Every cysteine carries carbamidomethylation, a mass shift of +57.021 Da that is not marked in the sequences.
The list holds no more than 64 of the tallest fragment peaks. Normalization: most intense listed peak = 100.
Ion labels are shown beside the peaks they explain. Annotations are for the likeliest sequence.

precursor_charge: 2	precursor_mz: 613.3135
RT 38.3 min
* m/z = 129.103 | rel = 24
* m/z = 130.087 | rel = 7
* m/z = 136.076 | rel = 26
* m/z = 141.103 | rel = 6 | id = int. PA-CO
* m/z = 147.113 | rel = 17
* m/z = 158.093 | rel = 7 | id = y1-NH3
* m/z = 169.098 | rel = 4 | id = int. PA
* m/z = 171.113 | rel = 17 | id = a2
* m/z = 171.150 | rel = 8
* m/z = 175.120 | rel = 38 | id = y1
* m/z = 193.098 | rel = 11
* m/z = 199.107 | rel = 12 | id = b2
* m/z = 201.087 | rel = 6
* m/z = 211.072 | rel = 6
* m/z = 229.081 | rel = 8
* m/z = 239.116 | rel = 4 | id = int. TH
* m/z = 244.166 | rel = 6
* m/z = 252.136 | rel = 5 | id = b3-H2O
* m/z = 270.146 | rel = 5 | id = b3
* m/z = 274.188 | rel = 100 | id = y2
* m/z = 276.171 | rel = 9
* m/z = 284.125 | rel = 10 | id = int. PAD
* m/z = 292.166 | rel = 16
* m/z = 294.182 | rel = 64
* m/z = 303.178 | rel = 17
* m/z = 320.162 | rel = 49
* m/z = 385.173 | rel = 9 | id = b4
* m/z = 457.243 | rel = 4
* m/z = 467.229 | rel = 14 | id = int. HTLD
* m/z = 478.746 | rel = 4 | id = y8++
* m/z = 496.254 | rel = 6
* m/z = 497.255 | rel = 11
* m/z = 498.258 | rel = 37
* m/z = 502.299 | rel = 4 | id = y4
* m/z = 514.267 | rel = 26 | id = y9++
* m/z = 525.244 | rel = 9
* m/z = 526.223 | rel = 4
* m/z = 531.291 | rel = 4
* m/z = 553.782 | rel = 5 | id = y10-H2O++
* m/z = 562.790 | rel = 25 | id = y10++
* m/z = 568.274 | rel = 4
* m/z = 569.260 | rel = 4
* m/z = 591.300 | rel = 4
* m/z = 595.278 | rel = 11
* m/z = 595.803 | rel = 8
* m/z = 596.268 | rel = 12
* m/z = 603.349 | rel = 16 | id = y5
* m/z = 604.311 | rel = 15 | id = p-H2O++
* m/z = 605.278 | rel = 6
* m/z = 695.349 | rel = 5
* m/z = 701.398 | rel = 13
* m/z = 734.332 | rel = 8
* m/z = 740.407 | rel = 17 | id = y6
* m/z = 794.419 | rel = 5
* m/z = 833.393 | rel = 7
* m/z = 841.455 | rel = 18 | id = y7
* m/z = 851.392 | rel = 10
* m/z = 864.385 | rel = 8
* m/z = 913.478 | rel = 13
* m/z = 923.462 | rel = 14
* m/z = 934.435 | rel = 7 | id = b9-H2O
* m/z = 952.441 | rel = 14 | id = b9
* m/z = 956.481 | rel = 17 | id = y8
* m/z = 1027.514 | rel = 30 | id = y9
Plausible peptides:
* TPADTHTLDVR (confidence 99%)
Modified residues: none
Elemental formula: C51H84N16O19
Precursor mass error: +2.1 ppm
Matched intensity: 47%
Cleavages seen: 9 of 10
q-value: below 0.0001
Species: Bombyx mori
Stretches of unproven order: L8-D9

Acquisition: This sample is of Bombyx mori origin. Recorded for this sample: material: whole animal; time: pupa, day 3 post-pupation; stage: pupa. The digesting enzyme was trypsin. MS2 spectra: HCD, acquired on Orbitrap Exploris 480.